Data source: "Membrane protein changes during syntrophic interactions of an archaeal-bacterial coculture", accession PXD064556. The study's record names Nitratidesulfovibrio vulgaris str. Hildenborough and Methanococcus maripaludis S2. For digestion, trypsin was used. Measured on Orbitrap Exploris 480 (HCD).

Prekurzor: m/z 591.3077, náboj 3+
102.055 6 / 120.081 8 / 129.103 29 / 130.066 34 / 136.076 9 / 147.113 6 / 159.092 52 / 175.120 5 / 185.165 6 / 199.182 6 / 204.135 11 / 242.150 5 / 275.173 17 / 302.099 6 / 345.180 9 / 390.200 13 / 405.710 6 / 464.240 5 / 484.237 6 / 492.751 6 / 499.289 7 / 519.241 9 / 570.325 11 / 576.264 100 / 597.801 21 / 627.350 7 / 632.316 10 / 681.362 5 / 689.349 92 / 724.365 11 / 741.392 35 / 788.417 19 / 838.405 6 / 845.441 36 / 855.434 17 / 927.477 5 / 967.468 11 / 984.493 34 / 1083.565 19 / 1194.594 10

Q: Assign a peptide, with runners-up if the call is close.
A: KADIAAGNWGVIGEDAGK
Estimated confidence: 0.99

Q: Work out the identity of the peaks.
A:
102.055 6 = imm(E) / 120.081 8 = none / 129.103 29 = y1-H2O / 130.066 34 = none / 136.076 9 = none / 147.113 6 = y1 / 159.092 52 = imm(W) / 175.120 5 = none / 185.165 6 = none / 199.182 6 = none / 204.135 11 = y2 / 242.150 5 = none / 275.173 17 = y3 / 302.099 6 = int(GED) / 345.180 9 = y7++ / 390.200 13 = y4 / 405.710 6 = none / 464.240 5 = b9++ / 484.237 6 = b10-NH3++ / 492.751 6 = b10++ / 499.289 7 = b5 / 519.241 9 = y5 / 570.325 11 = b6 / 576.264 100 = y6 / 597.801 21 = none / 627.350 7 = b7 / 632.316 10 = none / 681.362 5 = none / 689.349 92 = y7 / 724.365 11 = b8-NH3 / 741.392 35 = b8 / 788.417 19 = y8 / 838.405 6 = none / 845.441 36 = y9 / 855.434 17 = none / 927.477 5 = b9 / 967.468 11 = b10-NH3 / 984.493 34 = b10 / 1083.565 19 = b11 / 1194.594 10 = none